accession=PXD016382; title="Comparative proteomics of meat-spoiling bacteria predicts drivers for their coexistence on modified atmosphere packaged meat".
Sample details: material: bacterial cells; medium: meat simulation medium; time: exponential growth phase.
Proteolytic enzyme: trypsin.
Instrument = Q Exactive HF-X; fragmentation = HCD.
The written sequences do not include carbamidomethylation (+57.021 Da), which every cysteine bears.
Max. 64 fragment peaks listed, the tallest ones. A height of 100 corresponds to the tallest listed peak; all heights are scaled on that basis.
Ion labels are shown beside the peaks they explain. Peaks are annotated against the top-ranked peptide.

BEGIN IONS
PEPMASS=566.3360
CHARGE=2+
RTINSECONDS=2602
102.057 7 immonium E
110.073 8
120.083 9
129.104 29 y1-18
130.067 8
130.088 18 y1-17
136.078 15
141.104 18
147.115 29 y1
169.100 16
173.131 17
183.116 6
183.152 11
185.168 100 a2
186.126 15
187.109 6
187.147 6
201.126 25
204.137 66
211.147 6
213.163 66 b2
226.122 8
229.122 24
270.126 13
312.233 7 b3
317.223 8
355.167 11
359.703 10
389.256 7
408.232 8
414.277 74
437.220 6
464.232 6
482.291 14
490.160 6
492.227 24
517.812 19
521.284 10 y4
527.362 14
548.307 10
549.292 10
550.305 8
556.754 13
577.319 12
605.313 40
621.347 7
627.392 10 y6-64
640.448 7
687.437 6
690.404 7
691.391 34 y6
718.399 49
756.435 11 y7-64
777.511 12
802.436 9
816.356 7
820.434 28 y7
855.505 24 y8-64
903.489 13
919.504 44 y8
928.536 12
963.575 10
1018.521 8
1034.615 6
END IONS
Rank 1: VIVEGINM[Oxidation]IK 99%
Molecular formula: C50H90N12O15S; Calculated monoisotopic mass: 1130.6369 Da; Precursor mass error: +18.1 ppm; Bonds covered: 5 of 9; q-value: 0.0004; From protein: Large ribosomal subunit protein uL24 (rplX, A0A1D2JVC5); Residues: 33-42; Organism: Brochothrix thermosphacta; Order not shown by the fragments: V1-I2, G5-I6, N7-I9